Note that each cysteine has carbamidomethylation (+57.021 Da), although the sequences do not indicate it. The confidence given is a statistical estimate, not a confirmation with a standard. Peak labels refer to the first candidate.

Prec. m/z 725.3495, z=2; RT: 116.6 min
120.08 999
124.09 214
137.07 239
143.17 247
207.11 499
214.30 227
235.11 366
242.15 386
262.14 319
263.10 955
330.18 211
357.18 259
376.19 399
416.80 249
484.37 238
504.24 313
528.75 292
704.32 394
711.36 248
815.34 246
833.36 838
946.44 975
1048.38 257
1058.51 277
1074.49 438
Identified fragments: 262.14 y2 +DK, 704.32 y6, 833.36 y7 +E, 946.44 y8 +L, 1074.49 y9 +Q, 263.10 b2 +FD, 376.19 b3 +I, 504.24 b4 +Q, 815.34 y7-18, 528.75 y9-18^2, 235.11 a2, 242.15 IQ internal, 357.18 DIQ internal, 120.08 imm F
ID: FDIQLEQENADK
Conf.: 0.99
Other contenders: none
Modified residues: none; Calculated monoisotopic mass: 1448.6783 Da; Precursor mass error: +4.2 ppm; Explained intensity: 71%; Cleavages seen: 6 of 11; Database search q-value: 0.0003; Neutral mass: 1448.684 Da

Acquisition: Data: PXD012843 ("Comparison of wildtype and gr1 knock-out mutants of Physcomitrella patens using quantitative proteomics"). The origin of the sample is Physcomitrium patens. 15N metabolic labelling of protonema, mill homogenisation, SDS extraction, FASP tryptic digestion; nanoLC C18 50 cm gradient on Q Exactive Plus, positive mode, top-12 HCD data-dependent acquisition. Sample details: material: protonema; treatment: high light; time: 1 h; mixed genotypes: wild type background (plastid roGFP2 sensor line) and gr1 knockout. Digested with trypsin. The spectra were recorded with HCD fragmentation.